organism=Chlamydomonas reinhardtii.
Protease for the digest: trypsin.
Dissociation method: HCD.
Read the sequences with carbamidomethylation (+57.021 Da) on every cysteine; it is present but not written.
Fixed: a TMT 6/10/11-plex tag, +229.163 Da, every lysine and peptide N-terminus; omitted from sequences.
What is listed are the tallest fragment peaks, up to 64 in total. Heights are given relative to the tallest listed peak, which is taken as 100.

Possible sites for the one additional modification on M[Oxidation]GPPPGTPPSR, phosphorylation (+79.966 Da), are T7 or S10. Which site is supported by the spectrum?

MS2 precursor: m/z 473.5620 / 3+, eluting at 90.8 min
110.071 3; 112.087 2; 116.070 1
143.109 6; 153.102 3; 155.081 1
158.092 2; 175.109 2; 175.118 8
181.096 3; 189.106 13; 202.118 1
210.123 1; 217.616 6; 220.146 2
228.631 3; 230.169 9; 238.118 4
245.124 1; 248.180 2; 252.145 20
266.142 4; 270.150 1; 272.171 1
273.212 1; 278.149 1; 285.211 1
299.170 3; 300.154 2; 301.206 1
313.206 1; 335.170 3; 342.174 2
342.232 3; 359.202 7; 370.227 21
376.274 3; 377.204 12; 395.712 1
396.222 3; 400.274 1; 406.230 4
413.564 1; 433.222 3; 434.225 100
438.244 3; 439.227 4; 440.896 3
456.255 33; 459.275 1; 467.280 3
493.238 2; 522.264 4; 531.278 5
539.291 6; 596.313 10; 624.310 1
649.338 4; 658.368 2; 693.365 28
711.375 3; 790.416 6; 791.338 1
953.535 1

T7 carries the modification: M[Oxidation]GPPPGT[Phospho]PPSR. The assignment to T7 agrees with y4^2 at 228.631, y3 at 359.202 and y4 at 456.255, while the assignment to S10 does not.

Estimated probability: 0.99
Annotated peaks:
b2 434.225
y4 456.255
y7-H3PO4 693.365
b2-CH4SO 370.227
b1 377.204
y6-H3PO4 596.313
cleaved tag 230.169
y1 175.118
y3 359.202
y5-H3PO4 539.291
y8-H3PO4 790.416
b3 531.278
a2 406.230
y4-NH3 439.227
y4-H2O 438.244
y4^2 228.631
b3-CH4SO 467.280
y3-NH3 342.174
imm R-NH3 112.087
y1-NH3 158.092
y7 791.338
y5-H3PO4^2 270.150
y8-H3PO4^2 395.712
y2-NH3 245.124
int. GP 155.081